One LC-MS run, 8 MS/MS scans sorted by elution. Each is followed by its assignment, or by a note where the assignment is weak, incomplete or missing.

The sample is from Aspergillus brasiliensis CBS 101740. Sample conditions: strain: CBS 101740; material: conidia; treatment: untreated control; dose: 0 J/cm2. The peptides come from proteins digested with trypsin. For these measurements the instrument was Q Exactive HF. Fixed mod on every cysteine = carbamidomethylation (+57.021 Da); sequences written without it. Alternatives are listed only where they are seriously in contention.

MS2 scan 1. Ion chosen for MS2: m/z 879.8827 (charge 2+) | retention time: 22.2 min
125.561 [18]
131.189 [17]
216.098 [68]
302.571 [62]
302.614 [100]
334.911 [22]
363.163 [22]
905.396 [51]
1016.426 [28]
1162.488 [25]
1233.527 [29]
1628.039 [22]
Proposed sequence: TNFYAEQGGQENDTGK, 90%
PTMs: none; Molecular formula: C73H107N21O30; Theoretical neutral mass: 1757.7493 Da; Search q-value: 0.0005; Order taken from the database: T1-N2, E6-Q7, G8-K16
Interpreted peaks: 216.098 b2, 363.163 b3, 905.396 y9, 1016.426 y10-NH3, 1162.488 y11, 1233.527 y12

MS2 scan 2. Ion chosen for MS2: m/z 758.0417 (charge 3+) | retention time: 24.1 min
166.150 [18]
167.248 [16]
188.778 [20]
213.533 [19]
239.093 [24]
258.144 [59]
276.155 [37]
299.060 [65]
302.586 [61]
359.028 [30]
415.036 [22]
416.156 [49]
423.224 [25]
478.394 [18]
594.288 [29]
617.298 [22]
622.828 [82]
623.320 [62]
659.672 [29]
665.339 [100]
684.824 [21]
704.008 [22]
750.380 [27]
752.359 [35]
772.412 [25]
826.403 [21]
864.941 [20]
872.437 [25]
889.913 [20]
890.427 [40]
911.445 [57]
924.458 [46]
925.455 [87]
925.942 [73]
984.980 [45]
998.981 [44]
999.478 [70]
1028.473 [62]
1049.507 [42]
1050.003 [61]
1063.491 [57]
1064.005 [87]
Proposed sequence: YDHIIDRDSPRPGQQAFEK, 90%
PTMs: none; Molecular formula: C99H150N30O32; Theoretical neutral mass: 2271.1032 Da; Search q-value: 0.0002; Order taken from the database: Y1-D2, I5-D8, S9-R11, P12-G13, Q14-A16
Interpreted peaks: 258.144 y2-H2O, 276.155 y2, 416.156 b3, 423.224 y3, 622.828 y11^2+, 665.339 y17^3+, 684.824 b11^2+, 750.380 y6, 752.359 prec-NH3^3+, 872.437 y15^2+, 925.455 b16^2+, 998.981 b17^2+, 999.478 b17^2+ M+1, 1028.473 b8, 1063.491 b18^2+

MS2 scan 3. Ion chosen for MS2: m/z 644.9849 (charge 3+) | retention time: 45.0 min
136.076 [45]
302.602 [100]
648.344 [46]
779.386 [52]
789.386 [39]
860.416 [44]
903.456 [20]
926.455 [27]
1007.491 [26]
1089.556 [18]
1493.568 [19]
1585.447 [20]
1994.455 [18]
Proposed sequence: RGLSAYMFFANENREK, 90%
PTMs: none; Molecular formula: C85H129N25O25S; Theoretical neutral mass: 1931.9312 Da; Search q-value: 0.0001; Order taken from the database: R1-Y6, N11-K16
Interpreted peaks: 136.076 Y immonium, 648.344 b6, 779.386 b7, 789.386 y6, 860.416 y7, 926.455 b8, 1007.491 y8

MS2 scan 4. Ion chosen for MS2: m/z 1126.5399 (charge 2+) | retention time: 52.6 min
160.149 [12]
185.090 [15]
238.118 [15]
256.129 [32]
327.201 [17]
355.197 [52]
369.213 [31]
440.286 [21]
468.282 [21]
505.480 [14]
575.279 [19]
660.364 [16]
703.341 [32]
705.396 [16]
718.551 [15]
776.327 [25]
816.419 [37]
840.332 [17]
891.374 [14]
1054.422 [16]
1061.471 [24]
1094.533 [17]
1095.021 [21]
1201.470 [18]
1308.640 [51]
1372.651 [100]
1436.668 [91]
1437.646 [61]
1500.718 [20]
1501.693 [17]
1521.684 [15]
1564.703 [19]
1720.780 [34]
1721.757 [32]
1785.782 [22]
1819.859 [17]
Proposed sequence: IPSAVGYQPTLAVDM[+15.9949]GGM[+15.9949]QER, 90%
PTMs: oxidation on M15 and oxidation on M18; Molecular formula: C95H154N26O33S2; Theoretical neutral mass: 2251.0613 Da; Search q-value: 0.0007; Order taken from the database: I1-A4, G6-Y7, P9-A12, V13-D14, M15-R21
Interpreted peaks: 238.118 int. PSA-H2O, 256.129 int. PSA, 355.197 int. PSAV, 369.213 b4, 440.286 a5, 468.282 b5, 575.279 int. PSAVGY, 816.419 b8, 840.332 y7, 1054.422 y9, 1061.471 y20-NH3^2+, 1094.533 prec-CH4SO^2+, 1372.651 y13-CH4SO, 1436.668 y13, 1500.718 y14-CH4SO, 1564.703 y14, 1819.859 y17-CH4SO

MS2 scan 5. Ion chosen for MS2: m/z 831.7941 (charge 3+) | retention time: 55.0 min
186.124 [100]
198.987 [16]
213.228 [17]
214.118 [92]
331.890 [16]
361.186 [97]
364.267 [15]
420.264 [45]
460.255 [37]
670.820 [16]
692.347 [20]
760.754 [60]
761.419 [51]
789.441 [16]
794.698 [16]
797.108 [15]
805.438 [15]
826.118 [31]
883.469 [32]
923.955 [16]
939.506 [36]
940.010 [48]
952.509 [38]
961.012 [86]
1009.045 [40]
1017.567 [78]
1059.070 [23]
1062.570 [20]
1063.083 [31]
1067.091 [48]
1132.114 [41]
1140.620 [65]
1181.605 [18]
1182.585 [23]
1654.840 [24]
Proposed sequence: NVFVIGATNRPEQLDAALVRPGR, 90%
PTMs: none; Molecular formula: C109H181N35O32; Theoretical neutral mass: 2492.3612 Da; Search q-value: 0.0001; Order taken from the database: N1-V2, G6-N9, R10-D15, A16-R23
Interpreted peaks: 186.124 a2, 214.118 b2, 361.186 b3, 420.264 y8^2+, 460.255 b4, 760.754 y21^3+, 761.419 b14-H2O^2+, 789.441 y14^2+, 826.118 prec-NH3^3+, 952.509 y18-NH3^2+, 961.012 y18^2+, 1009.045 y19-NH3^2+, 1017.567 y19^2+, 1067.091 y20^2+, 1132.114 y21-NH3^2+, 1140.620 y21^2+, 1654.840 b15

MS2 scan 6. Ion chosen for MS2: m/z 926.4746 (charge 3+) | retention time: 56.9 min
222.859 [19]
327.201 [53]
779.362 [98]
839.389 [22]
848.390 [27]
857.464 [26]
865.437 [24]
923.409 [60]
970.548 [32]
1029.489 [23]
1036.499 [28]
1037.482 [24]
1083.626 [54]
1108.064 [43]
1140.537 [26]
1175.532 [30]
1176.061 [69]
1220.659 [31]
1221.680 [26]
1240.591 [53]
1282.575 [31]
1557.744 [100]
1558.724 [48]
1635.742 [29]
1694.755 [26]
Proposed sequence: IALEHGVHLIHPGYGFLSENAEFAR, 90%
PTMs: none; Molecular formula: C128H189N35O35; Theoretical neutral mass: 2776.4085 Da; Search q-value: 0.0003; Order taken from the database: I1-H8, P12-Y14, G15-F16, S18-R25
Interpreted peaks: 779.362 y14^2+, 839.389 y15-NH3^2+, 857.464 b8, 923.409 y8, 970.548 b9, 1036.499 y9, 1083.626 b10, 1240.591 y11, 1557.744 y14

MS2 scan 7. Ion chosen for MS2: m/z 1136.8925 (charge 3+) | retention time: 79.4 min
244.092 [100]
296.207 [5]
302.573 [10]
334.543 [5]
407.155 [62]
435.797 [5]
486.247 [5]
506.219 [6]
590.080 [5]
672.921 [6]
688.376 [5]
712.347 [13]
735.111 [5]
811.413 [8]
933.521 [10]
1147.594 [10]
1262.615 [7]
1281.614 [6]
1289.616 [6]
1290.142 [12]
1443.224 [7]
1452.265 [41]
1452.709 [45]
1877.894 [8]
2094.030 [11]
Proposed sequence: DQYVPEVSALDVSQTESGQLDVDSETKDLLK, 60%
Interpreted peaks: 244.092 b2, 407.155 b3, 506.219 b4, 688.376 y12^2+, 933.521 y8, 1289.616 y24^2+, 1443.224 y27-H2O^2+

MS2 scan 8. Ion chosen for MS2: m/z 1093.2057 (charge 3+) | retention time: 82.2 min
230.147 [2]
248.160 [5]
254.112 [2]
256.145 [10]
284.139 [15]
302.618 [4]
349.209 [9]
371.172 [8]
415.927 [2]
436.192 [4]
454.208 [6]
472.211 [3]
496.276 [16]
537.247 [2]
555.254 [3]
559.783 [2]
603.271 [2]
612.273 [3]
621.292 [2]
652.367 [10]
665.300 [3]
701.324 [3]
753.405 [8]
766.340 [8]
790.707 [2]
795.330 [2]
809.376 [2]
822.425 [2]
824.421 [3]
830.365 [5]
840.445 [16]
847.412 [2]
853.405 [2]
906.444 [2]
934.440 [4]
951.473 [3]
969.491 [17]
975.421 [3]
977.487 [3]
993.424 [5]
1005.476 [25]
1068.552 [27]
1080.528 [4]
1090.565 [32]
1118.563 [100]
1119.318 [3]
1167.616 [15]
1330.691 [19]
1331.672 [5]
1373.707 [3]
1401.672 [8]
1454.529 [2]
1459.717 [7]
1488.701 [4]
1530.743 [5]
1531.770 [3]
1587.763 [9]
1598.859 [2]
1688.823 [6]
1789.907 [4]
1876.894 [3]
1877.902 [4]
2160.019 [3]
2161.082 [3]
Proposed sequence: FFAERDPAAIPWSTTGAEYVVESTGVFTTK, 99%
PTMs: none; Molecular formula: C151H221N35O47; Theoretical neutral mass: 3276.5979 Da; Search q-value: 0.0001; Order taken from the database: F1-D6, P7-A8, P11-W12, G25-V26, T29-K30
Interpreted peaks: 230.147 y2-H2O, 248.160 y2, 256.145 int. PW-CO, 284.139 int. PW, 349.209 y3, 371.172 int. PWS, 472.211 int. AERD, 496.276 y4, 559.783 b10^2+, 652.367 y6, 753.405 y7, 766.340 b6, 822.425 y8-H2O, 840.445 y8, 906.444 a8, 934.440 b8, 951.473 y9-H2O, 969.491 y9, 1005.476 b9, 1068.552 y10, 1080.528 y20^2+, 1090.565 a10, 1118.563 b10, 1167.616 y11, 1330.691 y12, 1401.672 b12, 1459.717 y13, 1488.701 b13, 1530.743 y14, 1587.763 y15, 1688.823 y16, 1789.907 y17, 1876.894 y18, 1877.902 y18 M+1, 2160.019 y20